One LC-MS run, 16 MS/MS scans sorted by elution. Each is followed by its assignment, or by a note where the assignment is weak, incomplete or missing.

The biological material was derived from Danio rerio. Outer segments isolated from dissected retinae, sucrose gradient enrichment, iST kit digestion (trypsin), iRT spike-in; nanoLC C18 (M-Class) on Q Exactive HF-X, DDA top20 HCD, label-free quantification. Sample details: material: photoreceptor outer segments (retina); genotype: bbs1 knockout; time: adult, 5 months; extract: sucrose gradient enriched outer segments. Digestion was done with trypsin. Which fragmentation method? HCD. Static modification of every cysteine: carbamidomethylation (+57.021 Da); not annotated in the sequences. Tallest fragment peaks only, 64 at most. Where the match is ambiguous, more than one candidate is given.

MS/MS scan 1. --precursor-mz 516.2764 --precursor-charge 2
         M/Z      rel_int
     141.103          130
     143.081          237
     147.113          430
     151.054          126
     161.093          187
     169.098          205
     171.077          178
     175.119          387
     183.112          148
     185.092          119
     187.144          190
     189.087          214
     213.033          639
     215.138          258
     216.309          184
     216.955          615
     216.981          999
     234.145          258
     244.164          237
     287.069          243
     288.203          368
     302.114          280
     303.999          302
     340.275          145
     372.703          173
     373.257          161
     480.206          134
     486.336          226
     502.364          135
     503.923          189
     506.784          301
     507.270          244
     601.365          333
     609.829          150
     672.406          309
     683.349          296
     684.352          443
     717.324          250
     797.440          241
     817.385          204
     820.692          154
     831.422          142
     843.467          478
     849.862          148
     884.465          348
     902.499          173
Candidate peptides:
  STGNADIVVR (prob. 0.90)
Neutral mass: 1030.538 Da
Peaks accounted for: 161.093 [a2]; 171.077 [b2-H2O]; 175.119 [y1]; 189.087 [b2]; 373.257 [y3]; 486.336 [y4]; 507.270 [p-H2O^2]; 601.365 [y5]; 672.406 [y6]; 843.467 [y8]

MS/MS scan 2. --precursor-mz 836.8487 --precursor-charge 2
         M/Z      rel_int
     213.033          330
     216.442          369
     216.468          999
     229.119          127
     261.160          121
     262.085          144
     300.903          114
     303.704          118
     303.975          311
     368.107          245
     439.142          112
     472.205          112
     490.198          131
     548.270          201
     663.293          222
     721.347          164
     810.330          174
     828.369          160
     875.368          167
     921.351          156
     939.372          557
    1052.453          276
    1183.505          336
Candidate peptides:
  LDNM[Oxidation]MIEM[Oxidation]DGTENK (prob. 0.99)
Organism: Danio rerio | Neutral mass: 1671.683 Da
Peaks accounted for: 229.119 [b2]; 261.160 [y2]; 262.085 [int NM[Oxidation]]; 490.198 [b4]; 548.270 [y5]; 663.293 [y6]; 810.330 [y7]; 921.351 [y8-H2O]; 939.372 [y8]; 1052.453 [y9]; 1183.505 [y10]

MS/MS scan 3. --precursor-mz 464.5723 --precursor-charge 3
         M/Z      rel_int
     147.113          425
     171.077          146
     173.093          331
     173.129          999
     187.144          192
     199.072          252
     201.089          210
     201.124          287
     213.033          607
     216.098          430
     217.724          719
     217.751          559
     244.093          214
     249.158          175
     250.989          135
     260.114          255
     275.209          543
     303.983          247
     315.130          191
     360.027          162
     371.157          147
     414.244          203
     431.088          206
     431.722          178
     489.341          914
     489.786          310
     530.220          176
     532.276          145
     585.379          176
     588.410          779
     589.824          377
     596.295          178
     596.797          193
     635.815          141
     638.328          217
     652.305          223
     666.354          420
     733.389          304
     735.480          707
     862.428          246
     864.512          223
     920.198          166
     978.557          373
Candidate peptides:
  TVESIEDTVRDK (prob. 0.65)
  something else (prob. 0.35)
Neutral mass: 1390.695 Da
Peaks accounted for: 147.113 [y1]; 173.129 [a2]; 201.124 [b2]; 431.722 [y7^2]; 596.295 [y10^2]; 596.797 [y10^2+i]; 733.389 [y6]; 862.428 [y7]
Apparently also in the isolation window: TNAENEFVTIKK [z=3] - 216.098 [b2]; 275.209 [y2]; 489.341 [y4]; 530.220 [b5]; 588.410 [y5]; 735.480 [y6]

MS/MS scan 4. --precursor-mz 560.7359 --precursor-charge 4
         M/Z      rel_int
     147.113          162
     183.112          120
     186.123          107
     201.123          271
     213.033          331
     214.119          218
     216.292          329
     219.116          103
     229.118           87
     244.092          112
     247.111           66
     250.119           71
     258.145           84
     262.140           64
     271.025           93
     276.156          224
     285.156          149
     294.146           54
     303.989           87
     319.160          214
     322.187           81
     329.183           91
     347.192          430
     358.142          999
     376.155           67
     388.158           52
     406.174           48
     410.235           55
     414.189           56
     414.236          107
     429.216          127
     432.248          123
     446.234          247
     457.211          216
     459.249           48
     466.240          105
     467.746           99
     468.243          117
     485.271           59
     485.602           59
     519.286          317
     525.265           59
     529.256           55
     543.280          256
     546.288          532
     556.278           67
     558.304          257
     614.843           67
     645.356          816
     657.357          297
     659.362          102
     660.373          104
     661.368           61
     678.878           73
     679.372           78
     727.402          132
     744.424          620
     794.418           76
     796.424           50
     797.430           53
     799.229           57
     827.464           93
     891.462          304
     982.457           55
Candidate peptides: none found
Neutral mass: 2238.914 Da
A peptide near this m/z would explain some peaks: EVM[Oxidation]VVNIGDK [z=2] - 147.113 [y1]; 229.118 [b2]; 262.140 [y2]; 319.160 [y3]; 376.155 [b3]; 432.248 [y4]; 546.288 [y5]; 645.356 [y6]; 744.424 [y7]; 891.462 [y8]

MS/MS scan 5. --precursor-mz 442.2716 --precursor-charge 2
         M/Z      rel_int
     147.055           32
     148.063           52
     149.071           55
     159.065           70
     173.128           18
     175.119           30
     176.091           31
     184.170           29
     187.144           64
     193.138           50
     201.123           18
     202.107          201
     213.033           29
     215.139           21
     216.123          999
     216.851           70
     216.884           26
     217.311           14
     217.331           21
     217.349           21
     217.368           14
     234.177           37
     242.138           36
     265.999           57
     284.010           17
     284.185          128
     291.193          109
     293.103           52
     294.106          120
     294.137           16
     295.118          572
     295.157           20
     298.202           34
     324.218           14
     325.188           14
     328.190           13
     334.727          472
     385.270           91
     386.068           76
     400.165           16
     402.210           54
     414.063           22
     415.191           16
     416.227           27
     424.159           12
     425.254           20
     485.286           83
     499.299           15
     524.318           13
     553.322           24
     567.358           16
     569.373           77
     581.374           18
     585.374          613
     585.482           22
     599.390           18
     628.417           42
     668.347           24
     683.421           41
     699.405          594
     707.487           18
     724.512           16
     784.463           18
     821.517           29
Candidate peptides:
  VTNPLLAR (prob. 0.45)
  something else (prob. 0.55)
Neutral mass: 882.529 Da
Peaks accounted for: 173.128 [a2]; 175.119 [y1]; 201.123 [b2]; 569.373 [y5]; 683.421 [y6]; 784.463 [y7]

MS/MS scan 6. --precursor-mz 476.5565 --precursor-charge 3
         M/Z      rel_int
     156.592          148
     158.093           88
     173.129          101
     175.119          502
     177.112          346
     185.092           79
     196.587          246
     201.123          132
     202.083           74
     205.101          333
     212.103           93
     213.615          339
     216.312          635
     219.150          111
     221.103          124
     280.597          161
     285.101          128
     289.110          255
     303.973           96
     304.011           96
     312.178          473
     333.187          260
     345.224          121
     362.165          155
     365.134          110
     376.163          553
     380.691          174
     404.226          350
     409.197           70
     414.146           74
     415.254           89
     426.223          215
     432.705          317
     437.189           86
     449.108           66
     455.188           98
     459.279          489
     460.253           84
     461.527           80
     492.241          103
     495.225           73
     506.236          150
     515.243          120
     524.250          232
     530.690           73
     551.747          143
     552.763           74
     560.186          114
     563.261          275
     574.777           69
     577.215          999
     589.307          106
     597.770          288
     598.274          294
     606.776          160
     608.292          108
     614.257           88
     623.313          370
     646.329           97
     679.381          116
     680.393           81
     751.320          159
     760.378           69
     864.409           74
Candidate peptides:
  WFEGFNWDGLR with an M+1 precursor (prob. 0.45)
  something else (prob. 0.55)
Neutral mass: 1426.648 Da (M+1 peak)
Peaks accounted for: 158.093 [y1-NH3]; 175.119 [y1]; 345.224 [y3]; 380.691 [y6^2]; 460.253 [y4]; 646.329 [y5]; 760.378 [y6]

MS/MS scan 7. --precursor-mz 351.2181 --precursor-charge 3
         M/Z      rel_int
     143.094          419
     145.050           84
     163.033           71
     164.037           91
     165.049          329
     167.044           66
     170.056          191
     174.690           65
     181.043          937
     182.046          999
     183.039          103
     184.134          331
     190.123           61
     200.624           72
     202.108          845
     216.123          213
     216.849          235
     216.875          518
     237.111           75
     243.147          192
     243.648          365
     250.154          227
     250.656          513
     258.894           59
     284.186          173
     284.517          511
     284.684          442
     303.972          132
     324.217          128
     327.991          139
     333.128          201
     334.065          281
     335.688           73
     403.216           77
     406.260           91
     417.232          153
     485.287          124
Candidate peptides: no confident match
Neutral mass: 1050.632 Da

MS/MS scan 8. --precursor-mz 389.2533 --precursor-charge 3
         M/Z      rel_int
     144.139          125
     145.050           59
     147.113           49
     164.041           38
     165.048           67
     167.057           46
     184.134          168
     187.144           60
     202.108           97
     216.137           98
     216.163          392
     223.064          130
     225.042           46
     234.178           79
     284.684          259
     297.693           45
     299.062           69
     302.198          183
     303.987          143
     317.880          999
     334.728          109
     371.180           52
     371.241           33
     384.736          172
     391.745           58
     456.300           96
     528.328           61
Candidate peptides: none found
Neutral mass: 1164.738 Da

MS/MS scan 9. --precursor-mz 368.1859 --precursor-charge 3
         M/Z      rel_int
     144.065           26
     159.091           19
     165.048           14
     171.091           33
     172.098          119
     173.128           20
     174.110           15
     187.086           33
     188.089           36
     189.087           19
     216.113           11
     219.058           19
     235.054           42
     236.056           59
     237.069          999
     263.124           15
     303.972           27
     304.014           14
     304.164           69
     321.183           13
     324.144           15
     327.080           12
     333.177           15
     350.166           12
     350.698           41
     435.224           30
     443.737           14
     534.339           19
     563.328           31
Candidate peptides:
  DTWHQLFR (prob. 0.75)
  something else (prob. 0.25)
Neutral mass: 1101.536 Da
Peaks accounted for: 159.091 [Imm-W]; 189.087 [a2]; 350.698 [y5^2]; 435.224 [y6-NH3^2]; 443.737 [y6^2]; 563.328 [y4]

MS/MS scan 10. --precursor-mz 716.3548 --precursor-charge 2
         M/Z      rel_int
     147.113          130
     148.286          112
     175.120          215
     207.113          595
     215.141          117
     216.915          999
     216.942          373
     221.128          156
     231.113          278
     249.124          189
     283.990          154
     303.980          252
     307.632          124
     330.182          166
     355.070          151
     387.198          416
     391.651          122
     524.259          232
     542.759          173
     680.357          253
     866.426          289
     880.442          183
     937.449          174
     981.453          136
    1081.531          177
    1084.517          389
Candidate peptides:
  FTVFDNALHPDR (prob. 0.98)
Organism: Danio rerio | Neutral mass: 1430.695 Da
Peaks accounted for: 175.120 [y1]; 221.128 [a2]; 231.113 [b2-H2O]; 249.124 [b2]; 330.182 [b3-H2O]; 387.198 [y3]; 524.259 [y4]; 542.759 [y9^2]; 937.449 [y8]; 1084.517 [y9]

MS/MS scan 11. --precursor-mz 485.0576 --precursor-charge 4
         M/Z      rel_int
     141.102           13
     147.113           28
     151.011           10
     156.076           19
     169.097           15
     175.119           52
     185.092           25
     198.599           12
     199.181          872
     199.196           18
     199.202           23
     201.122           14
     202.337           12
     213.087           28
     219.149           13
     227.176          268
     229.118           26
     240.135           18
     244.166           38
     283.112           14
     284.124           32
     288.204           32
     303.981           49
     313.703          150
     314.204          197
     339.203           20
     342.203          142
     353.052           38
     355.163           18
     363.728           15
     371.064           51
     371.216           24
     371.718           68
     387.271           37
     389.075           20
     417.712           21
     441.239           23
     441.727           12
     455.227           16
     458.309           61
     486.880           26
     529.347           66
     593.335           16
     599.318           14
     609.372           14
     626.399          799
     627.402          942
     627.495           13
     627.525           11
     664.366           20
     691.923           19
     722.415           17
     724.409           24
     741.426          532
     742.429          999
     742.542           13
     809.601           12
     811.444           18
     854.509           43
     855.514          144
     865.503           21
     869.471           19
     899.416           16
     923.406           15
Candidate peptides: unknown
Neutral mass: 1936.201 Da

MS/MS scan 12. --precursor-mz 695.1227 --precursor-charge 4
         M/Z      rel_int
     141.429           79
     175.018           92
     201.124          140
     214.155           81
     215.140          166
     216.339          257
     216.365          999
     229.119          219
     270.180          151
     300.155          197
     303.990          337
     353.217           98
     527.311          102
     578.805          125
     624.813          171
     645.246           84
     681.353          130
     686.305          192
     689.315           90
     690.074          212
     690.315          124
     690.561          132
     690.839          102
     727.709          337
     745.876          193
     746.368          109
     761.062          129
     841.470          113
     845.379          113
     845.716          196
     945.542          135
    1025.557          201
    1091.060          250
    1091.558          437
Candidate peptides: none found
Neutral mass: 2776.462 Da

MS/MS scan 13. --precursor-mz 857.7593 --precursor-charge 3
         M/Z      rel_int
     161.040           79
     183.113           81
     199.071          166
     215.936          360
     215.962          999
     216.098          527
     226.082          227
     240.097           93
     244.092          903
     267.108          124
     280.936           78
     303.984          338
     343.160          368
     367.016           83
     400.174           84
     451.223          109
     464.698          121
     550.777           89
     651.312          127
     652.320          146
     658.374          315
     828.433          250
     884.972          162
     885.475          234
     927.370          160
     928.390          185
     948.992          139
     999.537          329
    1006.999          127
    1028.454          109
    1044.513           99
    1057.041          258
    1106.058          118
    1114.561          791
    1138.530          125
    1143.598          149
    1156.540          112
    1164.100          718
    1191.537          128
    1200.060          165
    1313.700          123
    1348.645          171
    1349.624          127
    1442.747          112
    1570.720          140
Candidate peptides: no peptide assigned
Neutral mass: 2570.256 Da

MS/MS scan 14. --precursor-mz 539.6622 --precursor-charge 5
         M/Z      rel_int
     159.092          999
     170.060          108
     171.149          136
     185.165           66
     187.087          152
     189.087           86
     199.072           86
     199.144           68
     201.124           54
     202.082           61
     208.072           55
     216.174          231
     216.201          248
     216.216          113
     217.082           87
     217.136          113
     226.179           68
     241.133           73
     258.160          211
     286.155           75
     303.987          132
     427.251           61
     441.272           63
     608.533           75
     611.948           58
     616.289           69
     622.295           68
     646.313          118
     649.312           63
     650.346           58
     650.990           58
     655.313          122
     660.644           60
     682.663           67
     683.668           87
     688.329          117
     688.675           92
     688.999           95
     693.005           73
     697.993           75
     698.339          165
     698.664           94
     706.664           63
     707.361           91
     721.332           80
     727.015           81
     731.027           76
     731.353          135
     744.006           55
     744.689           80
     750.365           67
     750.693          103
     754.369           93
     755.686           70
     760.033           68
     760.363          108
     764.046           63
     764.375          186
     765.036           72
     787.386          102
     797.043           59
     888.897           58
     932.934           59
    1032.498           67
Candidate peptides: unknown
Neutral mass: 2693.275 Da

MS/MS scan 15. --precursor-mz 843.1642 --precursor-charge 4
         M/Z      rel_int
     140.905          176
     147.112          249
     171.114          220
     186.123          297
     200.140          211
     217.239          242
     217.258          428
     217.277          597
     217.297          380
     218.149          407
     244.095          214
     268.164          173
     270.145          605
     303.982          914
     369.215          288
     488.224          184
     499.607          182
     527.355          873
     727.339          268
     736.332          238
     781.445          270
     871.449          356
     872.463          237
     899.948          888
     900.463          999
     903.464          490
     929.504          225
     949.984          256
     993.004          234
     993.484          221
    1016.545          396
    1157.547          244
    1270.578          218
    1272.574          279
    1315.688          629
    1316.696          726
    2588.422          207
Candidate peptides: no confident match
Neutral mass: 3368.628 Da
A peptide near this m/z would explain some peaks: TPAVGELLCTDPLVAK [z=2] - 147.112 [y1]; 218.149 [y2]; 270.145 [b3]; 369.215 [b4]; 527.355 [y5]; 781.445 [b8]; 903.464 [y8]; 1016.545 [y9]; 1157.547 [b11]; 1315.688 [y12]

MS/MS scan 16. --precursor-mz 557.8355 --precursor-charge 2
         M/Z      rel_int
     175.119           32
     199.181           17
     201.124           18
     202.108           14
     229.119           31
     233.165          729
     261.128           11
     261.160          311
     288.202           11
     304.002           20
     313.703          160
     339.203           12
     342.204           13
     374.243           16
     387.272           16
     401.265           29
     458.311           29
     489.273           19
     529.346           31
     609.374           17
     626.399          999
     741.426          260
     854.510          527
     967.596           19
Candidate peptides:
  FLAALDPVLR (prob. 0.65)
  something else (prob. 0.35)
Neutral mass: 1113.656 Da
Peaks accounted for: 175.119 [y1]; 201.124 [int LD-CO]; 229.119 [int LD]; 233.165 [a2]; 261.160 [b2]; 288.202 [y2]; 387.272 [y3]; 854.510 [y8]; 967.596 [y9]